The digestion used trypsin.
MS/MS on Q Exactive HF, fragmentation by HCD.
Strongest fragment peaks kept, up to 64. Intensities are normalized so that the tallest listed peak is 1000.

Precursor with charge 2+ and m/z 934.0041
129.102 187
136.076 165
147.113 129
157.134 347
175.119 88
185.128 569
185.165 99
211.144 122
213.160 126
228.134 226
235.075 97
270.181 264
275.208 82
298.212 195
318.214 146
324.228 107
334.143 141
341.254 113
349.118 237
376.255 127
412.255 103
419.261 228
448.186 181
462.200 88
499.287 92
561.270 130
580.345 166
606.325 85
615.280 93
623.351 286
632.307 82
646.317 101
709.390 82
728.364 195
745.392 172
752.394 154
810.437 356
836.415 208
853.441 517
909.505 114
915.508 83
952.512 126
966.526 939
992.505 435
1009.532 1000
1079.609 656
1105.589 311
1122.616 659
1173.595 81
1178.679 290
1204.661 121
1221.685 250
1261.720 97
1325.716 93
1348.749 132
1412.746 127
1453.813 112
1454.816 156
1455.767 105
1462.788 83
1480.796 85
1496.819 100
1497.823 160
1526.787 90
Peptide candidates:
  ALLNSM(ox)VIGVTEGFTK(carb)K	85%
Intensity explained: 61%
Backbone bonds with an ion: 14 of 16
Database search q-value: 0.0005
Measured neutral mass: 1865.994 Da
Fragment matches:
129.102 187 (y1-H2O)
136.076 165 (none)
147.113 129 (y1)
157.134 347 (a2)
175.119 88 (none)
185.128 569 (b2)
185.165 99 (internal VI-CO)
211.144 122 (none)
213.160 126 (internal VI)
228.134 226 (internal LN)
235.075 97 (internal SM(ox))
270.181 264 (internal VIG)
275.208 82 (none)
298.212 195 (b3)
318.214 146 (y2)
324.228 107 (none)
334.143 141 (internal SM(ox)V)
341.254 113 (none)
349.118 237 (internal NSM(ox))
376.255 127 (none)
412.255 103 (b4)
419.261 228 (y3)
448.186 181 (internal NSM(ox)V)
462.200 88 (internal LNSM(ox))
499.287 92 (b5)
561.270 130 (none)
580.345 166 (none)
606.325 85 (y5-NH3)
615.280 93 (none)
623.351 286 (y5)
632.307 82 (none)
646.317 101 (b6)
709.390 82 (none)
728.364 195 (b7-NH3)
745.392 172 (b7)
752.394 154 (y6)
810.437 356 (none)
836.415 208 (y7-NH3)
853.441 517 (y7)
909.505 114 (none)
915.508 83 (none)
952.512 126 (y8)
966.526 939 (none)
992.505 435 (y9-NH3)
1009.532 1000 (y9)
1079.609 656 (none)
1105.589 311 (y10-NH3)
1122.616 659 (y10)
1173.595 81 (none)
1178.679 290 (none)
1204.661 121 (y11-NH3)
1221.685 250 (y11)
1261.720 97 (none)
1325.716 93 (none)
1348.749 132 (none)
1412.746 127 (none)
1453.813 112 (none)
1454.816 156 (none)
1455.767 105 (none)
1462.788 83 (none)
1480.796 85 (none)
1496.819 100 (none)
1497.823 160 (none)
1526.787 90 (none)